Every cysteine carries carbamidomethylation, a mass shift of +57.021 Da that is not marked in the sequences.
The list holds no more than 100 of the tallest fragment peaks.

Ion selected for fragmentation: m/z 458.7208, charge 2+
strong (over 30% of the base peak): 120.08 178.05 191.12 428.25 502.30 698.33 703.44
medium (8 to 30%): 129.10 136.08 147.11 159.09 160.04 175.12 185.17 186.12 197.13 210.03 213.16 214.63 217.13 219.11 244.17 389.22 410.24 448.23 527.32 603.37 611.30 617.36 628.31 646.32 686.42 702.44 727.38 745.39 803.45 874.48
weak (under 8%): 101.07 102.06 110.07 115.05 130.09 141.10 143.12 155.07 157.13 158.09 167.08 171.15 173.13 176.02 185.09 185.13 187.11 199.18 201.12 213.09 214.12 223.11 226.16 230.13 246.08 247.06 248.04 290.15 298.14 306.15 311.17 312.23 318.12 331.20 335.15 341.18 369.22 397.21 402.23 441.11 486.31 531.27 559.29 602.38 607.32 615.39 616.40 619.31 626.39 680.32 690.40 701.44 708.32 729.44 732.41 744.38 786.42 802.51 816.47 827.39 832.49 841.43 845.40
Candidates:
1. AFSYICR (very high)
Mods: only the fixed ones
Calculated monoisotopic mass: 915.4273 Da
Precursor error: -0.2 ppm
Share of listed intensity explained: 29%
Cleavages seen: 6 of 6
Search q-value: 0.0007
Residues whose order the peaks leave open: none
Assignments: 120.08 imm F, 136.08 imm Y, 158.09 y1-NH3, 175.12 y1, 191.12 a2, 219.11 b2, 306.15 b3, 318.12 y2-NH3, 335.15 y2, 448.23 y3, 611.30 y4, 680.32 y5-H2O, 698.33 y5, 827.39 y6-H2O, 845.40 y6

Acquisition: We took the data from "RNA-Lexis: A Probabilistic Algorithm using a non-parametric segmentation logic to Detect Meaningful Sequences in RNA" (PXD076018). The sample is from Homo sapiens. The proteins had been digested by trypsin. Instrument = Orbitrap Exploris 480. Note that fragments of known charge are reported as if singly charged.